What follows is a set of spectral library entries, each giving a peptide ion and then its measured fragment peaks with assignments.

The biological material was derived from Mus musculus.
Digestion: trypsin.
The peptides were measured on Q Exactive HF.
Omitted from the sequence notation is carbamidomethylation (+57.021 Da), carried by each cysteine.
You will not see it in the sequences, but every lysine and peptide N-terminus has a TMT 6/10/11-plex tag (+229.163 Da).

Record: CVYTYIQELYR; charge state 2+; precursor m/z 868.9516
[101.0715,6] (imm. Q)
[102.0555,3] (imm. E)
[110.0718,15]
[112.0875,5] (imm. R-NH3)
[116.0711,4]
[120.0812,17]
[136.0760,35] (imm. Y)
[158.0927,8] (y1-NH3)
[167.0819,4]
[169.1338,4]
[173.1499,6]
[175.1192,29] (y1)
[175.1566,4]
[176.1599,7]
[183.1494,3]
[185.0924,3]
[186.1534,5]
[188.1599,11]
[197.1289,4]
[206.0928,4]
[213.0697,4]
[213.0873,4]
[229.1663,3]
[230.1705,100] (intact tag)
[241.0645,4]
[242.1504,4] (int(IQ))
[248.1812,3]
[249.1600,6] (int(YI-CO))
[258.1088,6] (int(QE))
[261.1237,3]
[265.1185,5] (int(YT))
[277.1550,3] (int(YI))
[288.2036,4]
[315.2596,11]
[321.1561,8] (y2-NH3)
[338.1826,5] (y2)
[343.2545,12]
[362.2062,20] (a1)
[371.1930,7] (int(IQE))
[376.2762,20]
[390.2014,35] (b1)
[410.1720,4]
[451.2669,9] (y3)
[453.1439,5]
[461.2759,7] (a2)
[475.3450,4]
[489.2700,12] (b2)
[624.3398,3] (a3)
[643.4382,3]
[652.3350,11] (b3)
[709.3537,3]
[735.3725,9] (b4-H2O)
[753.3819,19] (b4)
[821.4526,3] (y6)
[888.4482,5] (a5)
[898.4352,6] (b5-H2O)
[916.4453,17] (b5)
[984.5189,4] (y7)
[1029.5311,6] (b6)
[1085.5657,3] (y8)
[1248.6267,5] (y9)
[1347.6992,4] (y10)
[1578.7683,3]
[1579.7598,8]
P(correct): 99%

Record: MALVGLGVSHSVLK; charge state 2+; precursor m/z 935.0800
[110.0719,31] (imm. H)
[120.0812,8]
[136.0762,5]
[175.1191,5]
[175.1568,5]
[176.1601,7]
[188.1602,9]
[225.0986,7] (int(SH))
[229.1670,5]
[230.1706,100] (intact tag)
[248.1811,5]
[312.1306,3] (int(SHS))
[329.2395,4]
[333.2160,20] (a1)
[343.2552,5]
[361.2112,42] (b1)
[376.2764,45] (y1)
[404.2540,12] (a2)
[430.2554,6]
[431.2431,5]
[432.2486,80] (b2)
[476.3075,6]
[489.3608,33] (y2)
[494.7783,3]
[495.2800,4]
[517.3384,17] (a3)
[523.2888,8]
[544.3360,4]
[545.3330,83] (b3)
[567.2899,4]
[588.4292,16] (y3)
[616.4067,7] (a4)
[623.3772,9]
[632.3578,9] (b11-H2O++)
[638.3282,4]
[641.3656,5] (b11++)
[644.4016,39] (b4)
[675.4613,35] (y4)
[701.4243,37] (b5)
[719.3862,5]
[722.4464,15]
[737.3951,7]
[786.5135,8] (a6)
[812.5219,18] (y5)
[814.5093,19] (b6)
[850.4792,5]
[871.5292,29] (b7)
[899.5546,24] (y6)
[942.6008,4] (a8)
[970.5981,14] (b8)
[998.6260,5] (y7)
[1039.6180,4] (b9-H2O)
[1055.6432,15] (y8)
[1057.6317,13] (b9)
[1166.6919,3] (a10)
[1168.7256,5] (y9)
[1194.6807,5] (b10)
[1225.7495,21] (y10)
[1281.7267,7] (b11)
[1324.8143,10] (y11)
[1437.8938,4] (y12)
[1508.9363,4] (y13)
[1711.0220,6]
[1712.0184,10]
P(correct): 99%

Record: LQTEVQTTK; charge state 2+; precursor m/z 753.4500
[101.0714,2] (imm. Q)
[102.0555,1] (imm. E)
[110.0718,13]
[136.0758,3]
[138.0551,4]
[158.0921,2]
[173.1497,4]
[175.1191,5]
[175.1563,3]
[176.1599,7]
[186.1532,4]
[188.1598,8]
[212.1032,3] (int(QT-H2O))
[214.3529,2]
[214.3667,2]
[229.1663,5]
[230.1136,2] (int(QT))
[230.1704,100] (intact tag)
[287.1923,1]
[288.2030,2]
[315.2596,16] (a1)
[317.2029,5]
[343.2545,23] (b1)
[345.1962,3]
[376.2762,30] (y1)
[388.2767,2]
[416.2693,4]
[443.3176,4] (a2)
[458.2260,1] (int(QTEV))
[471.3138,17] (b2)
[477.3249,12] (y2)
[489.3605,3]
[504.3362,1]
[528.3353,1]
[544.3658,3] (a3)
[572.3617,6] (b3)
[578.3724,12] (y3)
[618.3637,1]
[673.4091,7] (a4)
[683.3949,2] (b4-H2O)
[688.4128,1]
[689.4073,5] (y4-NH3)
[701.4048,29] (b4)
[706.4320,10] (y4)
[744.9431,2] (prec-NH3++)
[747.4085,4]
[760.4802,7]
[772.4758,3] (a5)
[800.4726,13] (b5)
[805.4988,9] (y5)
[817.4979,1]
[900.5393,1] (a6)
[928.5323,9] (b6)
[934.5439,4] (y6)
[985.5633,1]
[1029.5713,3] (b7)
[1035.5920,5] (y7)
[1146.6265,3] (y8-NH3)
[1163.6432,3] (y8)
[1331.7400,2]
[1347.7601,4]
[1348.7736,8]
[1351.7834,6]
[1352.7688,1]
P(correct): 99%

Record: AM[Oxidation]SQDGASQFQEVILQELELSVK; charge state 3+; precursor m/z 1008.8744
[101.0716,10] (imm. Q)
[120.0812,36] (imm. F)
[165.1026,5]
[183.1134,5]
[198.0876,5] (int(SQ-H2O))
[199.1810,5]
[212.1035,7]
[216.0984,13] (int(SQ))
[230.1136,5] (int(QE-CO))
[230.1707,49] (intact tag)
[240.0984,10] (int(QE-H2O))
[241.0819,10]
[242.1507,10] (int(LQ))
[243.1345,11] (int(EL))
[244.0930,5] (int(QD))
[258.1089,29] (int(QE))
[276.1349,20] (int(QF))
[302.5609,6]
[312.1554,5]
[345.0877,5]
[354.1662,9]
[371.1924,14] (int(LQE))
[376.2763,100] (y1)
[387.1665,5] (int(FQE-H2O))
[405.1771,18] (int(FQE))
[416.2348,5]
[418.1950,15]
[448.2434,7] (b2)
[453.7136,16]
[475.3449,46] (y2)
[488.2240,6]
[489.3596,14]
[497.2316,5]
[505.3193,5]
[529.3207,5]
[552.2528,7]
[562.3773,60] (y3)
[634.7943,17]
[663.3355,10] (b4)
[675.4621,32] (y4)
[714.3654,11] (b5-CH4SO)
[754.3381,5]
[763.3472,18]
[778.3594,17] (b5)
[786.4961,5] (y5-H2O)
[804.5033,22] (y5)
[835.3832,19] (b6)
[842.4222,11] (b7-CH4SO)
[844.5714,5]
[878.4246,6] (a7)
[906.4209,36] (b7)
[917.5919,16] (y6)
[929.4532,10] (b8-CH4SO)
[993.4525,21] (b8)
[1046.6301,11] (y7)
[1057.5176,11] (b9-CH4SO)
[1103.4977,8] (b9-H2O)
[1121.5112,31] (b9)
[1157.6692,6] (y8-NH3)
[1174.6896,8] (y8)
[1204.5732,7]
[1268.5814,16] (b10)
[1461.6781,5] (b12-CH4SO)
[1525.6807,5] (b12)
P(correct): 99%

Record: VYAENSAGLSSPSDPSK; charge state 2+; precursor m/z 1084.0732
[136.0759,1] (imm. Y)
[173.1501,3]
[175.1563,2]
[176.1600,2]
[186.1535,3]
[188.1597,4]
[229.1674,1]
[230.1706,64] (intact tag)
[282.1092,2] (int(PSD-H2O))
[300.1195,3] (int(PSD))
[301.2441,19] (a1)
[313.2440,1]
[328.2552,1]
[329.2389,30] (b1)
[376.2762,23] (y1)
[387.1511,1] (int(SPSD))
[402.2357,1]
[403.2352,2]
[405.2459,2]
[406.2436,2]
[463.3083,8] (y2)
[473.2933,2]
[492.3029,21] (b2)
[524.3400,1]
[535.3455,4] (a3)
[542.3509,3] (y3-H2O)
[559.3597,2]
[560.3617,100] (y3)
[563.3398,13] (b3)
[664.3875,4] (a4)
[675.3873,3] (y4)
[692.3835,15] (b4)
[762.4193,1] (y5)
[778.4305,2] (a5)
[806.4266,11] (b5)
[841.4660,1] (y6-H2O)
[859.4739,10] (y6)
[865.4633,4] (a6)
[875.4463,3] (b6-H2O)
[893.4594,9] (b6)
[936.4983,2] (a7)
[946.4991,4] (y7)
[964.4968,6] (b7)
[1004.4901,1] (b8-NH3)
[1021.5164,11] (b8)
[1033.5396,3] (y8)
[1106.6052,3] (a9)
[1134.6029,5] (b9)
[1203.6385,2] (y10)
[1204.6379,3] (y10 M+1)
[1221.6357,2] (b10)
[1274.6644,1]
[1280.6669,1]
[1290.6545,2] (b11-H2O)
[1309.6638,1]
[1607.7628,1] (b14)
[1608.7805,3]
P(correct): 99%

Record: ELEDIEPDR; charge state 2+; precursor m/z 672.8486
[101.0715,3]
[102.0556,9] (imm. E)
[110.0719,30]
[112.0874,9] (imm. R-NH3)
[113.0714,3]
[115.0871,6]
[116.0710,9]
[120.0813,3]
[136.0760,6]
[158.0927,12] (y1-NH3)
[173.1499,4]
[175.1192,97] (y1)
[176.1599,6]
[185.0923,6] (int(PD-CO))
[186.1532,5]
[188.1599,11]
[201.1236,5] (int(DI-CO))
[212.1035,4]
[212.6295,4]
[213.0876,11] (int(PD))
[214.6165,2]
[215.1395,3] (int(LE-CO))
[226.1189,2]
[229.1181,2] (int(DI))
[230.1137,12]
[230.1705,84] (intact tag)
[243.1342,5] (int(LE))
[245.0773,4] (int(ED))
[248.1809,4]
[273.1195,12] (y2-NH3)
[290.1453,3] (y2)
[317.2017,3]
[327.1665,5]
[331.2182,20] (a1)
[343.2541,4]
[358.1611,11] (int(LED))
[359.2129,35] (b1)
[370.1725,32] (y3-NH3)
[376.2762,20]
[387.1992,58] (y3)
[388.2390,3]
[444.3018,7] (a2)
[472.2974,15] (b2)
[505.3187,2]
[516.2423,4] (y4)
[573.3470,6] (a3)
[601.3399,17] (b3)
[629.3259,43] (y5)
[644.3848,5]
[715.3694,5]
[716.3679,100] (b4)
[744.3541,9] (y6)
[801.4584,4] (a5)
[828.4636,2]
[829.4512,16] (b5)
[873.3926,3] (y7)
[930.4946,5] (a6)
[958.4965,15] (b6)
[986.4831,10] (y8)
[1170.5472,5]
[1186.5576,8]
[1187.5547,13]
[1189.5630,7]
[1190.5690,9]
P(correct): 99%